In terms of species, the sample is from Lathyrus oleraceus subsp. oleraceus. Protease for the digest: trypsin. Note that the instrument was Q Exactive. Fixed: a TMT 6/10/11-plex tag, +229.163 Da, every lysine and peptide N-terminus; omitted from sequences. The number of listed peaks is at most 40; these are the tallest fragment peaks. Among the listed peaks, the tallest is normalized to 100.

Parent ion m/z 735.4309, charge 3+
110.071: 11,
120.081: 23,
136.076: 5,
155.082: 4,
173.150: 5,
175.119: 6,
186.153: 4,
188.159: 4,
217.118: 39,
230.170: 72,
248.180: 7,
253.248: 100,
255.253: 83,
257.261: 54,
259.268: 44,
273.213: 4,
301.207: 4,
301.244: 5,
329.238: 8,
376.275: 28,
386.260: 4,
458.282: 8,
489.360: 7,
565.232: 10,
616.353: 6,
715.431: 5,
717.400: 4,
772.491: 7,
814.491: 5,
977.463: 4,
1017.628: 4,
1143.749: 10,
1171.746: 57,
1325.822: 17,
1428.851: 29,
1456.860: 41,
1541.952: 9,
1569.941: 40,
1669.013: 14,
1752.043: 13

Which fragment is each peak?
217.118 y2; 329.238 b1; 458.282 b2; 616.353 b4; 814.491 b6; 1171.746 b7; 1325.822 b9; 1456.860 b10; 1569.941 b11; 1669.013 b12; 1752.043 b13-H2O; 301.244 a1; 1143.749 a7; 1541.952 a11; 120.081 Imm-F; 230.170 tag ion

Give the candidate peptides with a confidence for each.
1) VETGVVKPGMLVTFAPT - 99%

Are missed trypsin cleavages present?
Count: 0.

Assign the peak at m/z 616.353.
m/z: 616.353 | Ion: b4 | Description: the first 4 residues (VETG), charge 1+

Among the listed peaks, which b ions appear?
b1, b2, b4, b6, b7, b9, b10, b11 and b12.

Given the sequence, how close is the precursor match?
Theory gives m/z 735.4303; the error is then +0.8 ppm.